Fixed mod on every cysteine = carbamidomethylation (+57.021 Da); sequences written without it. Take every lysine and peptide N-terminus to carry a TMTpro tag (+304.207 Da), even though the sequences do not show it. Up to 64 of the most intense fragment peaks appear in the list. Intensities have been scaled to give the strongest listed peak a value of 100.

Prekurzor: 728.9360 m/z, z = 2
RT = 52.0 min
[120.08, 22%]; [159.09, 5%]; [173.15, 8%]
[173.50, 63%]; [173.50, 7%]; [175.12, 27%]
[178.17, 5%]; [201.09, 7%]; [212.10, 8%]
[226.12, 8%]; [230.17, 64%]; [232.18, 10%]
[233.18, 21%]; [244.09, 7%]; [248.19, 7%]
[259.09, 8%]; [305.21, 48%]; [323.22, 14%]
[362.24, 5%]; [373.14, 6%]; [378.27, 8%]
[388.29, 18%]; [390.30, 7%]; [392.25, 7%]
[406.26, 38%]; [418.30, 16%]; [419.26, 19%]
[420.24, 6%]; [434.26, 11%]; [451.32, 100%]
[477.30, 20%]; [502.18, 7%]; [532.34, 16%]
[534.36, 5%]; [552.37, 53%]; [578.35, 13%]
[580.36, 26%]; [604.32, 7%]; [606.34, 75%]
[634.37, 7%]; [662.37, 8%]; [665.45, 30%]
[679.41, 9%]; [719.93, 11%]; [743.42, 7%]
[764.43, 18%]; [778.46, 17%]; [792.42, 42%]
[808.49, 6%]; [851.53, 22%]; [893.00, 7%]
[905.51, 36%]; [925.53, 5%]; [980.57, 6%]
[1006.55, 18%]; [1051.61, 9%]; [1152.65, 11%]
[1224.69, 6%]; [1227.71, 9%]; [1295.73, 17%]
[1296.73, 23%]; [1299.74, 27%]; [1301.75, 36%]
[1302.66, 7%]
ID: TAEWLTK
Confidence: secure
PTMs: only the fixed ones | Formula: C55[13C]14H111N11[15N]4O18 | Theoretical neutral mass: 1455.8583 Da | Precursor mass error: -0.6 ppm | Explained intensity: 47% | Bond coverage: 6 of 6 | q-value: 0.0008 | Organism: Rattus norvegicus | Stretches of unproven order: none
Annotated peaks:
* 159.09 = imm. W
* 201.09 = AE internal
* 305.21 = whole tag
* 378.27 = a1
* 406.26 = b1
* 451.32 = y1
* 477.30 = b2
* 534.36 = y2-H2O
* 552.37 = y2
* 578.35 = a3
* 606.34 = b3
* 665.45 = y3
* 719.93 = precursor-H2O(2+)
* 764.43 = a4
* 792.42 = b4
* 851.53 = y4
* 905.51 = b5
* 980.57 = y5
* 1006.55 = b6
* 1051.61 = y6

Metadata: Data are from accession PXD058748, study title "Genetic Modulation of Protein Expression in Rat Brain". The sample comes from Rattus norvegicus. The sample: material: whole brain. Cleaved with trypsin. Fragment spectra were generated by HCD and measured on Orbitrap Fusion.